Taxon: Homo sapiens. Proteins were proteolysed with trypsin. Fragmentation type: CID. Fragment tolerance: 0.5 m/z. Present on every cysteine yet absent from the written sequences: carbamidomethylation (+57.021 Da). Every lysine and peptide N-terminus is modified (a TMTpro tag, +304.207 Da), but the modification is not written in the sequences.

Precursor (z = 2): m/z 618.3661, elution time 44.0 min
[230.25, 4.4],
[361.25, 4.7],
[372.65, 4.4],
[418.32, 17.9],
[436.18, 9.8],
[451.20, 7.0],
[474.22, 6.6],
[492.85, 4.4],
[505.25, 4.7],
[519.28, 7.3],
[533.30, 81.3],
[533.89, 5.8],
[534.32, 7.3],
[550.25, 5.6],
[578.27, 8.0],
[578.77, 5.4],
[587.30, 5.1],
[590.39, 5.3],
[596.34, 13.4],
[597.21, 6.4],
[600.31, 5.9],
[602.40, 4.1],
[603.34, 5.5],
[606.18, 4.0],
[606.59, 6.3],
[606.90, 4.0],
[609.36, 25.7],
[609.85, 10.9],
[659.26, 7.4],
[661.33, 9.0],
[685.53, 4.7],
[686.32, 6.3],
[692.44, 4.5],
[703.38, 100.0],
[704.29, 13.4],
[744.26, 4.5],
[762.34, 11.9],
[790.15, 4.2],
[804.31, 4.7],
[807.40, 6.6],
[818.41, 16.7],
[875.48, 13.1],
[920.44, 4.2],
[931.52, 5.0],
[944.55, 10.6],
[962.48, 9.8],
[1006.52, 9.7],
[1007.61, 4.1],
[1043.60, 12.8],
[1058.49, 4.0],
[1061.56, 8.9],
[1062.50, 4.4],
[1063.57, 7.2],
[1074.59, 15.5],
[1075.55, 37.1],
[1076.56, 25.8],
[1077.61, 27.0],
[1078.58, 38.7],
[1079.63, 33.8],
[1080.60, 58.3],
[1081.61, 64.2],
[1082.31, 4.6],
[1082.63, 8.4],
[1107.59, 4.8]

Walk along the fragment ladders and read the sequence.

For the precursor at m/z 618.3661 in charge state 2+, the neutral mass is 1234.718 Da.

y-ion ladder, read starting at the C-terminus, from H2O plus a proton (19.018):
y 361.25: +342.23 = maybe R + W; order not shown
y 474.22: +112.97 = L/I
y 703.38: +229.16 = maybe D + N, or Q + T; order not shown
y 818.41: +115.03 = D
Subtracting the last y ion from MH+: 417.31 = L/I with the terminal +304.21

b ions: N-terminus first, starting mass one proton (1.007):
b1 418.32: +417.31 = L/I with the terminal +304.21
b2 533.30: +114.98 = D
b3 661.33: +128.03 = Q
b4 762.34: +101.01 = T
b5 875.48: +113.14 = L/I
b6 962.48: +87.00 = S
b7 1061.56: +99.08 = V
Step from the final b ion to the whole peptide (MH+ - H2O): 156.15 = R

LDQTLSVR matches; calculated mass 1234.721 Da. The masses do not tell L from I, so that choice is not read from the ladders.

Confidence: 99%
Peak annotations:
703.38: y6
533.30: b2
609.36: precursor-H2O(2+)
418.32: b1
818.41: y7
704.29: y6 isotope
875.48: b5
1043.60: b7-H2O
762.34: b4
944.55: b6-H2O
962.48: b6
661.33: b3
1061.56: b7
474.22: y4
686.32: y6-NH3
361.25: y3
505.25: a2
1062.50: b7 isotope